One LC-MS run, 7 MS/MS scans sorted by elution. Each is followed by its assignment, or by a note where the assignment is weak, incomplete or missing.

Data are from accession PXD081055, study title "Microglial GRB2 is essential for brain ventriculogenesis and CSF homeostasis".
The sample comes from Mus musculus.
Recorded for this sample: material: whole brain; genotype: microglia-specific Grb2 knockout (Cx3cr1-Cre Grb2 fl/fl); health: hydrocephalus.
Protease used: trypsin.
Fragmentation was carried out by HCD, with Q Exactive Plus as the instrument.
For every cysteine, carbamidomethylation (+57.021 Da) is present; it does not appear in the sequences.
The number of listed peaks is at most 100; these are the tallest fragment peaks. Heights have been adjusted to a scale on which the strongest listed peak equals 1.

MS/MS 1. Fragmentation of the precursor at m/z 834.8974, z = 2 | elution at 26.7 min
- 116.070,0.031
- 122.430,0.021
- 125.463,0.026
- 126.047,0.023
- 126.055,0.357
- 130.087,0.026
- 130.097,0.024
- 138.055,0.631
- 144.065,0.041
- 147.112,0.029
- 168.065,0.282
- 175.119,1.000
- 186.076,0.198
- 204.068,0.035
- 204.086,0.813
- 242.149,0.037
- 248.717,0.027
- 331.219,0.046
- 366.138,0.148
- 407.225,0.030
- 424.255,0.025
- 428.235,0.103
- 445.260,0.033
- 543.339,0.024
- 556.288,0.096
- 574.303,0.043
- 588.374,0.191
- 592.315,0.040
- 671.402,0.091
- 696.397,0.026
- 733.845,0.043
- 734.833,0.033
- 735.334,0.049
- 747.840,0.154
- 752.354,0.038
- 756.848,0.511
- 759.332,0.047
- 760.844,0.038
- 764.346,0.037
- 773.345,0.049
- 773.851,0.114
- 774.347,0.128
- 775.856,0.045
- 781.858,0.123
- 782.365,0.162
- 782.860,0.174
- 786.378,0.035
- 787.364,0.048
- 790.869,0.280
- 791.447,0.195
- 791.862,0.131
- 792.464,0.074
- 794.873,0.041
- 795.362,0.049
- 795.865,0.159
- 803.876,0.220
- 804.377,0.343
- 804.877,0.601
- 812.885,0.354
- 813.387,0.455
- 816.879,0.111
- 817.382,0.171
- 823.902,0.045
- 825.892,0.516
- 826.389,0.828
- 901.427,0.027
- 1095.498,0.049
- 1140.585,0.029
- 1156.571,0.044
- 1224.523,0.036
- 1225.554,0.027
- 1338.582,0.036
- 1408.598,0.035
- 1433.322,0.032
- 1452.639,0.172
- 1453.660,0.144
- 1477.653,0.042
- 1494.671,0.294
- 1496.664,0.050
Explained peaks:
mz,ion
175.119,y(1)
331.219,y(2)
445.260,y(3)
574.303,y(4)
242.149,b(2)
1095.498,b(10)
1224.523,b(11)
1338.582,b(12)
1494.671,b(13)
747.840,b(13)++
428.235,y(3)-NH3
556.288,y(4)-H2O
424.255,b(4)-H2O
1477.653,b(13)-NH3
825.892,p-H2O++
826.389,p-H2O++ isotope
What it could be:
  LQSIGTENTEENRR, carrying a sodium ion in place of a proton (+21.982 Da) at an undetermined site, low

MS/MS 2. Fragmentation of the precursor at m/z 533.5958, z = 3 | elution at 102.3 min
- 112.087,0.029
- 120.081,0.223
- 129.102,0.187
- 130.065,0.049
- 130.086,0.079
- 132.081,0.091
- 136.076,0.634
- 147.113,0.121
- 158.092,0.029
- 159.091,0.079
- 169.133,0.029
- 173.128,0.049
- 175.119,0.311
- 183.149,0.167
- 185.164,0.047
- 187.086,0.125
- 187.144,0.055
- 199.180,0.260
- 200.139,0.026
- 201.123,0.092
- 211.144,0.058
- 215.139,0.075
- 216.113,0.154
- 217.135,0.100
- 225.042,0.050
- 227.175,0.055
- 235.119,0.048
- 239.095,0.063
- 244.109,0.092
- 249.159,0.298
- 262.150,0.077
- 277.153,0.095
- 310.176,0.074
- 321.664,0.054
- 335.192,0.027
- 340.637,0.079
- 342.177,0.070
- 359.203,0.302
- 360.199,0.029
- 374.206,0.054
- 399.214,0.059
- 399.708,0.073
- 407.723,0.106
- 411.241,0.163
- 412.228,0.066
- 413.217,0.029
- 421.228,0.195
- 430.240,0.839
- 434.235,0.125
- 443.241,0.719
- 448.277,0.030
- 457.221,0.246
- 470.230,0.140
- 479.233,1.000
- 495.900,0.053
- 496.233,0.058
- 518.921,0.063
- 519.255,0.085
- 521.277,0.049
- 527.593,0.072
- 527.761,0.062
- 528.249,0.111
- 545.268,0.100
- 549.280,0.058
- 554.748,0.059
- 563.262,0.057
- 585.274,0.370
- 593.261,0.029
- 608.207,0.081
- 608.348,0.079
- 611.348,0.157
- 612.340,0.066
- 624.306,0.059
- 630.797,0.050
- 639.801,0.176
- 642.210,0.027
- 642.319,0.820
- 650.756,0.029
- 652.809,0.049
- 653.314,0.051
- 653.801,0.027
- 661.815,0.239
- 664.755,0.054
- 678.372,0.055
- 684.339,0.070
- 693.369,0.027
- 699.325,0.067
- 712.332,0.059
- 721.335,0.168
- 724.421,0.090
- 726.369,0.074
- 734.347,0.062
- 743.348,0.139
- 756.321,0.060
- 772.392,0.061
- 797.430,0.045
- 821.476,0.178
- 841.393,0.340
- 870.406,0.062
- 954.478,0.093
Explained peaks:
mz,ion
175.119,y(1)
262.150,y(2)
359.203,y(3)
430.240,y(4)
545.268,y(5)
642.319,y(6)
321.664,y(6)++
554.748,y(10)++
661.815,y(12)++
743.348,y(13)++
495.900,y(13)+++
277.153,b(2)
158.092,y(1)-NH3
342.177,y(3)-NH3
412.228,y(4)-H2O
413.217,y(4)-NH3
624.306,y(6)-H2O
652.809,y(12)-H2O++
734.347,y(13)-H2O++
249.159,a(2)
527.593,p-H2O+++
112.087,immonium R-NH3
136.076,immonium Y
496.233,y(13)+++ isotope
653.314,y(12)-H2O++ isotope
What it could be:
  LYTLVLTDPDAPSR and a calcium ion in place of two protons (+37.947 Da), position not fixed by the fragments, fairly high

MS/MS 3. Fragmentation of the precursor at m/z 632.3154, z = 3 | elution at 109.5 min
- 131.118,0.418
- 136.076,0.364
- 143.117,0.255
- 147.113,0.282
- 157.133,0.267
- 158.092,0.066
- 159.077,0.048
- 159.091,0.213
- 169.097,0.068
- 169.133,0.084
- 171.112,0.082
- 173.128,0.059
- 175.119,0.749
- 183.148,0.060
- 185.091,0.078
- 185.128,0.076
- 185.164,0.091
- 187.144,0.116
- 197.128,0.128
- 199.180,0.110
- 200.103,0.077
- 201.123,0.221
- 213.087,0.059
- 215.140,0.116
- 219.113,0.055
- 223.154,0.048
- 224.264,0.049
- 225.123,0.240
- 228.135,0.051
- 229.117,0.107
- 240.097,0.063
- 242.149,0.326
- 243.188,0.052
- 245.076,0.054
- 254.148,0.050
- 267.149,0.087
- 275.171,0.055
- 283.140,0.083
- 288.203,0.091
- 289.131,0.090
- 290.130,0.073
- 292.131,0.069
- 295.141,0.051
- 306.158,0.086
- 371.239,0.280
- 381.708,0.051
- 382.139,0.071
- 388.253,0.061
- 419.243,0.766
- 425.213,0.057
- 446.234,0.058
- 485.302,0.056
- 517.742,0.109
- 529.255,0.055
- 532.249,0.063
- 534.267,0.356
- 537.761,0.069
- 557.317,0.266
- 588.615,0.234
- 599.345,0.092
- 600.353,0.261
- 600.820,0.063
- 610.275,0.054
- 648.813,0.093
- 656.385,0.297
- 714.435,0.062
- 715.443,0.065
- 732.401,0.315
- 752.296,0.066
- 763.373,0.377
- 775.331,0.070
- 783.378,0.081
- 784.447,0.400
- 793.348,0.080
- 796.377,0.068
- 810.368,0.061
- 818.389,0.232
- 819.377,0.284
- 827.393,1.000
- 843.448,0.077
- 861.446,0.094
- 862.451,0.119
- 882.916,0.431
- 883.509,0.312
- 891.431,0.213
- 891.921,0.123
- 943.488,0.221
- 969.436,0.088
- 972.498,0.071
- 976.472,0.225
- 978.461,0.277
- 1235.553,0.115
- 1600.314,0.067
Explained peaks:
mz,ion
175.119,y(1)
306.158,y(2)
419.243,y(3)
534.267,y(4)
732.401,y(6)
861.446,y(7)
648.813,y(11)++
763.373,y(13)++
827.393,y(14)++
891.431,y(15)++
242.149,b(2)
158.092,y(1)-NH3
289.131,y(2)-NH3
843.448,y(7)-H2O
818.389,y(14)-H2O++
882.916,y(15)-NH3++
225.123,b(2)-NH3
What it could be:
  LQQTQAQVDEVVDIMR with a sodium ion in place of a proton (+21.982 Da) (unlocalised), fairly high

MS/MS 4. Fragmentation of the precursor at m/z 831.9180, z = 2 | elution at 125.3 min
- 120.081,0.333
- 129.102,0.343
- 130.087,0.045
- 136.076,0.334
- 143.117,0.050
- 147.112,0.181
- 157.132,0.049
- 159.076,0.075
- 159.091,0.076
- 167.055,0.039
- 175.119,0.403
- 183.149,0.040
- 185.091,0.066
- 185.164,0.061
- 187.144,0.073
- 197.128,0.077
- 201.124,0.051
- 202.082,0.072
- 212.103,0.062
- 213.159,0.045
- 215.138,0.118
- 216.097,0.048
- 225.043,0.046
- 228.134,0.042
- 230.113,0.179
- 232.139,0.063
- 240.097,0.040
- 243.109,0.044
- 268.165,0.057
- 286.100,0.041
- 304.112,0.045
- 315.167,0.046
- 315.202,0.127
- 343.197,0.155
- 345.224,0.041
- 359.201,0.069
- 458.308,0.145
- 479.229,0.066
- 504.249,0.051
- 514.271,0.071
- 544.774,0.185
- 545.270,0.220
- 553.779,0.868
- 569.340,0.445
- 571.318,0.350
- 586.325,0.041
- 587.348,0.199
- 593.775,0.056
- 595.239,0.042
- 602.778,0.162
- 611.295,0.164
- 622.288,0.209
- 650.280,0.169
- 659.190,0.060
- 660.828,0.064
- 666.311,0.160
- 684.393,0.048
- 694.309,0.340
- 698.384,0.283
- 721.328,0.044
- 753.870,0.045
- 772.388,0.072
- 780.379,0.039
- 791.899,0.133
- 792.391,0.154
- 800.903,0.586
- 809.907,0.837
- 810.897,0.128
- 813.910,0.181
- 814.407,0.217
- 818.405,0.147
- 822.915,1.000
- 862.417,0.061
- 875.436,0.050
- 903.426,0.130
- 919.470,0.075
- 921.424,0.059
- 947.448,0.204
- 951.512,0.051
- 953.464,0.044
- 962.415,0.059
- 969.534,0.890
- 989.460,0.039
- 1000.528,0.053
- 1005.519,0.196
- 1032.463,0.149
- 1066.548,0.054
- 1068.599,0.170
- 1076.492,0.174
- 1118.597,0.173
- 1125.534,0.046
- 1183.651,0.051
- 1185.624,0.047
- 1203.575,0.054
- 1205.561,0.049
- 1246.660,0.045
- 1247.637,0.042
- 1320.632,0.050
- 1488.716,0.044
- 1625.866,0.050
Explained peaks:
mz,ion
175.119,y(1)
232.139,y(2)
345.224,y(3)
458.308,y(4)
587.348,y(5)
969.534,y(9)
1068.599,y(10)
611.295,y(11)++
660.828,y(12)++
159.076,b(2)
230.113,b(3)
343.197,b(4)
595.239,b(6)
694.309,b(7)
947.448,b(10)
1076.492,b(11)
1488.716,b(15)
569.340,y(5)-H2O
698.384,y(6)-H2O
1203.575,y(11)-H2O
602.778,y(11)-NH3++
772.388,y(15)-H2O++
212.103,b(3)-H2O
315.202,a(4)
666.311,a(7)
822.915,p-H2O++
What it could be:
  TGAIVDVPVGEELLGR, carrying a calcium ion in place of two protons (+37.947 Da) at an undetermined site, fairly high

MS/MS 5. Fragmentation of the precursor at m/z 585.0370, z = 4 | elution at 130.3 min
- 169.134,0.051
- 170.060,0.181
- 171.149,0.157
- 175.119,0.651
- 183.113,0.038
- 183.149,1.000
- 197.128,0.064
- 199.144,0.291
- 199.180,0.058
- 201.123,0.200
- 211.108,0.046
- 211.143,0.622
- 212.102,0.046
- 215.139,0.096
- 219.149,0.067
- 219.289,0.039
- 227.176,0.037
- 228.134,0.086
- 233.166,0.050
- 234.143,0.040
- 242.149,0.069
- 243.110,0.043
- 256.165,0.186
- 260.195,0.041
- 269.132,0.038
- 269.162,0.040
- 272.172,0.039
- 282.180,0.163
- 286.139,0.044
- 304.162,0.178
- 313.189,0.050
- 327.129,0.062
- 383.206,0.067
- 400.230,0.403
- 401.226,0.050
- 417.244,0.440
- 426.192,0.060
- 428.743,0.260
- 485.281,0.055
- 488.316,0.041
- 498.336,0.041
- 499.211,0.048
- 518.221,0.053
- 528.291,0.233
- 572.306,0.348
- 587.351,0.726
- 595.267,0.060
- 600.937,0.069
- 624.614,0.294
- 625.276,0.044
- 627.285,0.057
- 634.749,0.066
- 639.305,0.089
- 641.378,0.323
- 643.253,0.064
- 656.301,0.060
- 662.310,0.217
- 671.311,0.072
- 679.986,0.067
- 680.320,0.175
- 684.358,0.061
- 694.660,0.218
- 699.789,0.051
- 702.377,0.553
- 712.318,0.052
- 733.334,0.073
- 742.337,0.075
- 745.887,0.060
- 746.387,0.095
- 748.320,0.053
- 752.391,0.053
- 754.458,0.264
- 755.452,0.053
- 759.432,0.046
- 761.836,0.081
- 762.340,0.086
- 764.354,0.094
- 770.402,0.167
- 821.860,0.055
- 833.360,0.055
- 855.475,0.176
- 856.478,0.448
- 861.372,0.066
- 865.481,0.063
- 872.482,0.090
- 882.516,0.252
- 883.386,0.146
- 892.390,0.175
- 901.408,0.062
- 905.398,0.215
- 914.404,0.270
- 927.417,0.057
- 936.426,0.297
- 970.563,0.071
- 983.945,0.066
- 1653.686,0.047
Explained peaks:
mz,ion
175.119,y(1)
304.162,y(2)
417.244,y(3)
587.351,y(5)
702.377,y(6)
872.482,y(8)
764.354,y(14)++
821.860,y(15)++
936.426,y(18)++
256.165,b(3)
684.358,y(6)-H2O
892.390,y(17)-NH3++
927.417,y(18)-H2O++
983.945,y(19)-H2O++
242.149,internal-LAG
282.180,internal-PLA
286.139,internal-GLD
What it could be:
  GVVPLAGTDGETTTQGLDGLLER with a calcium ion in place of two protons (+37.947 Da); the site is not settled, low

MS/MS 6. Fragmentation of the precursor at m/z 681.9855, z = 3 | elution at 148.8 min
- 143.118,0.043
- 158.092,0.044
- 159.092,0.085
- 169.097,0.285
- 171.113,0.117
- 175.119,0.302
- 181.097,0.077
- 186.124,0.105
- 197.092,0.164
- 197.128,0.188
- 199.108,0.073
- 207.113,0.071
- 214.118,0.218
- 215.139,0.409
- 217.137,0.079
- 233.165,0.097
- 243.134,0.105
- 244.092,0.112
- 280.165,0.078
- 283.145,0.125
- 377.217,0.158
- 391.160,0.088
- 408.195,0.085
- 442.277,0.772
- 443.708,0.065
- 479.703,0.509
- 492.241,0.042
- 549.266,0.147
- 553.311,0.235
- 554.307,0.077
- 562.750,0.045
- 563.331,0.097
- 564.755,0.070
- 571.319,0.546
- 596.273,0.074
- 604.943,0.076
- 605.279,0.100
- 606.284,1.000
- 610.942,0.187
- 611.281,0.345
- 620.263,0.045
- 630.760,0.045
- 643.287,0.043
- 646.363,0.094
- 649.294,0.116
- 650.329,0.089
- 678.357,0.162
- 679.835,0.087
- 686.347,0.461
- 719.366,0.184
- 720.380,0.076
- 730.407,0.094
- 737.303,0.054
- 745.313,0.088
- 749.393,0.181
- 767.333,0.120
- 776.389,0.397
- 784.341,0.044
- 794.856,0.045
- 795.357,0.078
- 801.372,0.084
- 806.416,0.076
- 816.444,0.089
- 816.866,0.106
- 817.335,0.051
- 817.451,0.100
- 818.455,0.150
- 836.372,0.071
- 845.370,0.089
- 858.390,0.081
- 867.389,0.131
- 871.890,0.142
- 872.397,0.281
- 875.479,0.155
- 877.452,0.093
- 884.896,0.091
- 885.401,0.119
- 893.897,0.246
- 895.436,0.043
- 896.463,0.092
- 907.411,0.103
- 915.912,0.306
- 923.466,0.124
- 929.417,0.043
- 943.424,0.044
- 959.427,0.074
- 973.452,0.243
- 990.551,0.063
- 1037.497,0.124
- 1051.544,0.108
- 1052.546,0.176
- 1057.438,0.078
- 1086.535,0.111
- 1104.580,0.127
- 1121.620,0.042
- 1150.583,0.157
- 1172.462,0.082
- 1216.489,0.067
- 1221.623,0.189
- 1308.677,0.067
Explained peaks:
mz,ion
175.119,y(1)
442.277,y(4)
571.319,y(5)
686.347,y(6)
801.372,y(7)
872.397,y(8)
973.452,y(9)
1086.535,y(10)
620.263,y(11)++
767.333,y(13)++
816.866,y(14)++
867.389,y(15)++
915.912,y(16)++
610.942,y(16)+++
214.118,b(2)
158.092,y(1)-NH3
553.311,y(5)-H2O
784.341,y(7)-NH3
858.390,y(15)-H2O++
907.411,y(16)-NH3++
197.092,b(2)-NH3
186.124,a(2)
611.281,y(16)+++ isotope
What it could be:
  VNPTVFFDITADDEPLGR with a potassium ion in place of a proton (+37.956 Da) (unlocalised), fairly high

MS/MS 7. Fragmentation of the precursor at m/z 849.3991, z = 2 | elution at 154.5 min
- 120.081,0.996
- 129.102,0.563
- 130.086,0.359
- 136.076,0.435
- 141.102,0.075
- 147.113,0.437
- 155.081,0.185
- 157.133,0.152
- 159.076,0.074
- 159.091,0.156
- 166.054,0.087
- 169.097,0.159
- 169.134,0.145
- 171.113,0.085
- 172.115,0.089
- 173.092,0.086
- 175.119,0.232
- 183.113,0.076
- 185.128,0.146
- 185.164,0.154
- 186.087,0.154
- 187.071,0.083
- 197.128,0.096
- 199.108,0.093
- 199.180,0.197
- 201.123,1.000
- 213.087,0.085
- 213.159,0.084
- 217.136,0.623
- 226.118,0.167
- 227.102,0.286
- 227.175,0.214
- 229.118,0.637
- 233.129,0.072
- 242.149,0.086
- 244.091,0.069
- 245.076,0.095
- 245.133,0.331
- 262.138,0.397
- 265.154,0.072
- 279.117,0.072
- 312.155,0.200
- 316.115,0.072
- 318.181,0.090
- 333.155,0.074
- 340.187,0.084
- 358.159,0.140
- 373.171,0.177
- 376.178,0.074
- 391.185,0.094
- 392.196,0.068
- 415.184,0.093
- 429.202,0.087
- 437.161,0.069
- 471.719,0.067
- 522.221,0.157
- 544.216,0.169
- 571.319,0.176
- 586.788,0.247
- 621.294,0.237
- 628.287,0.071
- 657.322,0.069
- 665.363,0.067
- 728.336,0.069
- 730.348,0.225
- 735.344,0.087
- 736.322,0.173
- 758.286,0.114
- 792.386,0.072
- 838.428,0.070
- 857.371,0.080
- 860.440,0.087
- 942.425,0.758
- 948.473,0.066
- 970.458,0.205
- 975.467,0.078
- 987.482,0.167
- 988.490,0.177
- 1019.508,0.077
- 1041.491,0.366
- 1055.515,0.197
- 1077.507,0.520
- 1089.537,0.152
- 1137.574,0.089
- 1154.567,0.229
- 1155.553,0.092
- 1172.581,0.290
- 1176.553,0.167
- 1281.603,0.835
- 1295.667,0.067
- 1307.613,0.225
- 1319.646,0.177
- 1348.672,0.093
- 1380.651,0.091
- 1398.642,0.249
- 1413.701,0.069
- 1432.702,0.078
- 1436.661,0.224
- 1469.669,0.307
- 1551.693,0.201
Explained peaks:
mz,ion
147.113,y(1)
262.138,y(2)
391.185,y(3)
522.221,y(4)
621.294,y(5)
758.286,y(6)
857.371,y(7)
970.458,y(8)
1041.491,y(9)
1154.567,y(10)
1398.642,y(12)
1469.669,y(13)
735.344,y(13)++
229.118,b(2)
415.184,b(4)
544.216,b(5)
657.322,b(6)
728.336,b(7)
1077.507,b(10)
1176.553,b(11)
1307.613,b(12)
1436.661,b(13)
1551.693,b(14)
129.102,y(1)-H2O
130.086,y(1)-NH3
373.171,y(3)-H2O
1380.651,y(12)-H2O
201.123,a(2)
316.115,internal-ADE
358.159,internal-DEL
What it could be:
  DLADELALVDVMEDK plus a sodium ion in place of a proton (+21.982 Da), site not determined, fairly high